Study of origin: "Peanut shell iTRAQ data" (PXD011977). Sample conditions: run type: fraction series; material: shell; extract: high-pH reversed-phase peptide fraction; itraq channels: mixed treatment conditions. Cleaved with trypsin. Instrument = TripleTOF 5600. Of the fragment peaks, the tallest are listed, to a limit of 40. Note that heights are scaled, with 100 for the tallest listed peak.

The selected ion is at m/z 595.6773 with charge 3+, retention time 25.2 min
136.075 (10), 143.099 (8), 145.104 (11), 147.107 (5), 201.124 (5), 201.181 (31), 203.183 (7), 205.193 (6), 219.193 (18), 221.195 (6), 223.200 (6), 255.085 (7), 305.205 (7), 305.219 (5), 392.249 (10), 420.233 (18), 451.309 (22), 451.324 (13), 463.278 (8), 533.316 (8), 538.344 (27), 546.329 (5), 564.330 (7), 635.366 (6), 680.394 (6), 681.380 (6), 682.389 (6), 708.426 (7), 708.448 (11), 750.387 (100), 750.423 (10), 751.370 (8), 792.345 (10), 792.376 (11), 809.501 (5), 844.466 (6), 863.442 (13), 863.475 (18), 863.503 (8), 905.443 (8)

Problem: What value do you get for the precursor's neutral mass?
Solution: The expression (m/z − 1.00728) × 3 evaluates to 1784.010 Da.

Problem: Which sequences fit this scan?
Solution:
1) [iTRAQ8plex]-SATADILTGLSK[iTRAQ8plex], 0.99

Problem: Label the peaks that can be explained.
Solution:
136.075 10 n/a
143.099 8 n/a
145.104 11 n/a
147.107 5 n/a
201.124 5 internal-LS
201.181 31 n/a
203.183 7 n/a
205.193 6 n/a
219.193 18 n/a
221.195 6 n/a
223.200 6 n/a
255.085 7 n/a
305.205 7 n/a
305.219 5 n/a
392.249 10 b1
420.233 18 n/a
451.309 22 n/a
451.324 13 y1
463.278 8 b2
533.316 8 n/a
538.344 27 y2
546.329 5 b3-H2O
564.330 7 b3
635.366 6 b4
680.394 6 n/a
681.380 6 n/a
682.389 6 n/a
708.426 7 n/a
708.448 11 y4
750.387 100 b5
750.423 10 n/a
751.370 8 n/a
792.345 10 n/a
792.376 11 n/a
809.501 5 y5
844.466 6 n/a
863.442 13 n/a
863.475 18 b6
863.503 8 n/a
905.443 8 n/a

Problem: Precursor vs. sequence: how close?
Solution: Taking 595.6908 as the calculated m/z, the error equals -22.6 ppm.

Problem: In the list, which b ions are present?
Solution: b1, b2, b3, b4, b5 and b6.

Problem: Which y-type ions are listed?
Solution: y1, y2, y4 and y5.